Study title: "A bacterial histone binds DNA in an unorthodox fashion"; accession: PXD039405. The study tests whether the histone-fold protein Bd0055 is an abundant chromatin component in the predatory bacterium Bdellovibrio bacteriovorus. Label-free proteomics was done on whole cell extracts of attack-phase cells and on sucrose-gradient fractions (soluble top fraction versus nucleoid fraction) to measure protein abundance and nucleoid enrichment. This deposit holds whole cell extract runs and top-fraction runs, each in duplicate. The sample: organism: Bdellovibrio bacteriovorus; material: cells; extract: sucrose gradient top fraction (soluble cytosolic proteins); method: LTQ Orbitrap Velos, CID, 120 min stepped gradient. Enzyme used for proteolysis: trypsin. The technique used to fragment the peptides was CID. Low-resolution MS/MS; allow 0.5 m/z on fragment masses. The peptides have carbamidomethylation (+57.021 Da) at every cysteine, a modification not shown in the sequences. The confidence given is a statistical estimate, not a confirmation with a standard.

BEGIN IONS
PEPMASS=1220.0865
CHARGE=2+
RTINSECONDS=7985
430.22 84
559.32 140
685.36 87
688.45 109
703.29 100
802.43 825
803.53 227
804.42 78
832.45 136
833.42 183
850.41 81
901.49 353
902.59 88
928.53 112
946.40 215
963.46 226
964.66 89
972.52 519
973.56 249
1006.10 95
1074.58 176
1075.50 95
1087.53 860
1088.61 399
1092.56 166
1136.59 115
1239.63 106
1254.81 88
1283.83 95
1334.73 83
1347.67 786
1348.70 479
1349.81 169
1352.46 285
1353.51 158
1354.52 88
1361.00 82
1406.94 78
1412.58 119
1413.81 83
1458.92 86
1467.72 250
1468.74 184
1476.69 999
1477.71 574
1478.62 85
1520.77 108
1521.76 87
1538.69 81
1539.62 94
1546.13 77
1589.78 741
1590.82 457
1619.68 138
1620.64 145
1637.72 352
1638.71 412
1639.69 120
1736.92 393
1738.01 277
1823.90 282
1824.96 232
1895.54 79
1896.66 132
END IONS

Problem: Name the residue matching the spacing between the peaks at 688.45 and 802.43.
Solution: The match is asparagine (N): gap 113.98, residue mass 114.04.

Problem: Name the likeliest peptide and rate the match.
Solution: NVSEDASFLEM[Oxidation]LDAVNEELVAK
How sure: very high, 99%
Lower-ranked matches: -

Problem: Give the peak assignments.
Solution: b4 or y4 = 430.22 | y5 = 559.32 | b7-H2O = 685.36 | y6 = 688.45 | b7 = 703.29 | y7 = 802.43 | y7 13C = 803.53 | b8-H2O = 832.45 | b8-NH3 = 833.42 | b8 = 850.41 | y8 = 901.49 | y8 13C = 902.59 | b9-NH3 = 946.40 | b9 = 963.46 | y9 = 972.52 | y9 13C = 973.56 | b10-H2O = 1074.58 | y10 = 1087.53 | y10 13C = 1088.61 | b10 = 1092.56 | b11 = 1239.63 | y12 = 1347.67 | y12 13C = 1348.70 | b12 = 1352.46 | b12 13C = 1353.51 | b13 = 1467.72 | b13 13C = 1468.74 | y13 = 1476.69 | y13 13C = 1477.71 | b14 = 1538.69 | b14 13C = 1539.62 | y14 = 1589.78 | y14 13C = 1590.82 | b15-H2O = 1619.68 | b15-H2O 13C = 1620.64 | b15 = 1637.72 | b15 13C = 1638.71 | y15 = 1736.92 | y15 13C = 1738.01 | y16 = 1823.90 | y16 13C = 1824.96